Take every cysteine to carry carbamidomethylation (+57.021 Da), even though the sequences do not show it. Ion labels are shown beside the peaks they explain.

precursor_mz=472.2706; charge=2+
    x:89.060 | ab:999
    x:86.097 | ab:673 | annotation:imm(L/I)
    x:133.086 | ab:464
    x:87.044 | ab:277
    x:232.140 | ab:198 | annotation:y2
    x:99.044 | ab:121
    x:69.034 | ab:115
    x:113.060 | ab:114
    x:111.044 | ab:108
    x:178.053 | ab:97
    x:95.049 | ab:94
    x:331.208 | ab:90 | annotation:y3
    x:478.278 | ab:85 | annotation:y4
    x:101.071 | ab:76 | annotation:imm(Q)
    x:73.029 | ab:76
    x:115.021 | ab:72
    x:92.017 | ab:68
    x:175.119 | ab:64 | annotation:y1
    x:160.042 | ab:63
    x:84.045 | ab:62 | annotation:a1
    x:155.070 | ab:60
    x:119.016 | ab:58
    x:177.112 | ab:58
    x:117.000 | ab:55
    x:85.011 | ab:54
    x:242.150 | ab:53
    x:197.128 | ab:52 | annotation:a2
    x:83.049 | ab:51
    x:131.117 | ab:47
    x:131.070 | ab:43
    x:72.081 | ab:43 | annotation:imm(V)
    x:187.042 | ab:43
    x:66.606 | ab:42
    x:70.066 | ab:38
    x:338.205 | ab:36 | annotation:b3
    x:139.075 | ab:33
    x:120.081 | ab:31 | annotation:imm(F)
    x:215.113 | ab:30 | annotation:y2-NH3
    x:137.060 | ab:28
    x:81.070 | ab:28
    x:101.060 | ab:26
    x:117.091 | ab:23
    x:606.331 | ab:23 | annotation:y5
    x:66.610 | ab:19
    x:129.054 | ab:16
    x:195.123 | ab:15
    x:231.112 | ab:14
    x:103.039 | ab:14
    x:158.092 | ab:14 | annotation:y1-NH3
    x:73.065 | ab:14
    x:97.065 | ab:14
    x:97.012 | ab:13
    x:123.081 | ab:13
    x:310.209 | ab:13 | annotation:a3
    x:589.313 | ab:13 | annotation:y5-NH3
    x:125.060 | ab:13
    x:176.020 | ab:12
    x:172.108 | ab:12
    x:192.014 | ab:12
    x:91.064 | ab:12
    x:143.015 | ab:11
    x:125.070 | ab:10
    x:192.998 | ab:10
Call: [Gln->pyro-Glu]-QLLQFVGR, probability 0.99
Formula: C44H70N12O11
Precursor mass error: -2.2 ppm
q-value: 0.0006
Protein: Piwi-like protein 1 (XELAEV_18014073mg, A0A974DSV2)
Residues: 459-466
Organism: Xenopus laevis
Measured neutral mass: 942.527 Da
Order not shown by the fragments: Q1-L3

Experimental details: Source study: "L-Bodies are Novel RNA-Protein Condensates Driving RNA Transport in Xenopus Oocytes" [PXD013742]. Taxonomy: Xenopus laevis. The peptides result from digestion with trypsin. Instrument = Q Exactive.